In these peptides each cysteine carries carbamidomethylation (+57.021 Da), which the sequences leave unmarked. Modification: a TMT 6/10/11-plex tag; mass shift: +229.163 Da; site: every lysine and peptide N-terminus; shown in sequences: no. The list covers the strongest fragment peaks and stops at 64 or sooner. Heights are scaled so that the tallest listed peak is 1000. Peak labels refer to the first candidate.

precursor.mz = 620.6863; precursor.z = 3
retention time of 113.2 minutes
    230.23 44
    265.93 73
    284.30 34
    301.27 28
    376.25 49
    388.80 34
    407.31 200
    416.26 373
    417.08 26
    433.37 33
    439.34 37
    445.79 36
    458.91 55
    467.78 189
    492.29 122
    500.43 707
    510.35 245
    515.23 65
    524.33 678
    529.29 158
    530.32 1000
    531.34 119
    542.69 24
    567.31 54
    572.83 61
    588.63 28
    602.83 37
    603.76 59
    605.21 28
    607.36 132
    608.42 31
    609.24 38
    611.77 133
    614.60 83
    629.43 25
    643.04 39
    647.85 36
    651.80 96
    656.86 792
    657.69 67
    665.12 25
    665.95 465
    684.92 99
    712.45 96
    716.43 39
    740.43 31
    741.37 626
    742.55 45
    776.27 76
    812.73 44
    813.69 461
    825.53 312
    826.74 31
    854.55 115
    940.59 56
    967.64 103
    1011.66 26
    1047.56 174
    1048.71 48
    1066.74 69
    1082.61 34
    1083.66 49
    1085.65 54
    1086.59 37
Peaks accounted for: y1+ 376.25; b4++ 388.80; y6++ 407.31; y2-NH3+ 416.26; y2-NH3+ M+1 417.08; y2+ 433.37; b5++ 439.34; b6++ 467.78; b2+ or y8++ 492.29; b7++ 524.33; y3+ 530.32; y3+ M+1 531.34; b8++ 572.83; b9-H2O++ 607.36; y10++ 611.77; p-H2O+++ 614.60; y4+ 629.43; b10-H2O++ 656.86; b10++ 665.95; y11++ 684.92; y5+ 716.43; y6+ 813.69; b7+ 1047.56; b7+ M+1 1048.71
Likeliest peptide: FDFHTGLPSVPGK
Posterior probability: 0.99
Modified residues: only the fixed ones | Molecular formula: C82[13C]8H136N18[15N]2O22 | Theoretical neutral mass: 1859.0347 Da | Share of listed intensity explained: 58% | Protein match: Serine/threonine-protein kinase CTR1 (PAPYR_4122, A0ABQ8UKI7) | Position in protein: 2698-2710 | Protein's organism: Paratrimastix pyriformis | Order not fixed by the main ion series: F1-D2

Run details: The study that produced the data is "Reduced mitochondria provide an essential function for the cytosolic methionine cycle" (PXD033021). The sample under study is from Paratrimastix pyriformis. The sample: material: cells; tmt channels: differential centrifugation subcellular fractions (LOPIT). Digested with trypsin. Spectra were acquired by CID fragmentation; the instrument was Orbitrap Fusion. Fragments were measured at unit resolution, so match them within 0.5 m/z.